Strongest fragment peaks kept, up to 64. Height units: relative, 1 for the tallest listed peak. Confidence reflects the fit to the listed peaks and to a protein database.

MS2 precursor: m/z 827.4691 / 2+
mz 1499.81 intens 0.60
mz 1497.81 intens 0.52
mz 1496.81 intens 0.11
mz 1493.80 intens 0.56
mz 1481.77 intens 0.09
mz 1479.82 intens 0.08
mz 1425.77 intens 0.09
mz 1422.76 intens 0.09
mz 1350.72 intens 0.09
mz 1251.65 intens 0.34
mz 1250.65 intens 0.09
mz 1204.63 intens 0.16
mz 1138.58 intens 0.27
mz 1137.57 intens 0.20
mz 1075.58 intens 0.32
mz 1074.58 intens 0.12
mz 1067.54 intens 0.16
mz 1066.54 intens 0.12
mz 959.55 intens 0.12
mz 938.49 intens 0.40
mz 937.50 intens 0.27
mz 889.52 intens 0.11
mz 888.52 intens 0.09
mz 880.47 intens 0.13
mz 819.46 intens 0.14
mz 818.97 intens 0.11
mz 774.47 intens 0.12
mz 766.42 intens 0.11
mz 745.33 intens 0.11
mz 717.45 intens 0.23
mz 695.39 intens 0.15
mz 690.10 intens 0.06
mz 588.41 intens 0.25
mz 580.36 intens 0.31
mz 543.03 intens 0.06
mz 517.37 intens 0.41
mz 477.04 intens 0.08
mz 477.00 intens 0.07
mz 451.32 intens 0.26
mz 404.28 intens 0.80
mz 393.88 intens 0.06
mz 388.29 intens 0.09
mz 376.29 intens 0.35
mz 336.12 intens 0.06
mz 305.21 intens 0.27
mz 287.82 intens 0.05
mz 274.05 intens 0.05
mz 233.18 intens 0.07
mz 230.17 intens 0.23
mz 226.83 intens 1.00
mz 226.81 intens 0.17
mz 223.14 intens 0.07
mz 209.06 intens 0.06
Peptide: [+304.2071]-VLAEGNADEK[+304.2071] [99%]
Monoisotopic mass: 1652.9230 Da | Precursor mass error: +0.4 ppm | Share of listed intensity explained: 45% | Bond coverage: 9 of 9 | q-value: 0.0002 | Residues the ladder does not order: none
Peaks accounted for:
m/z 404.28: b1+
m/z 517.37: b2+
m/z 376.29: a1+
m/z 580.36: y2+
m/z 1138.58: y8+ 13C
m/z 305.21: tag ion
m/z 937.50: y6+
m/z 451.32: y1+
m/z 588.41: b3+
m/z 717.45: b4+
m/z 1137.57: y8+
m/z 1067.54: y7+ 13C
m/z 695.39: y3+
m/z 880.47: y5+
m/z 1066.54: y7+
m/z 959.55: b7+
m/z 774.47: b5+
m/z 1074.58: b8+
m/z 818.97: parent-NH3++
m/z 766.42: y4+
m/z 888.52: b6+
m/z 1250.65: y9+

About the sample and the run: Protease used: trypsin. Note that the instrument was Orbitrap Fusion Lumos.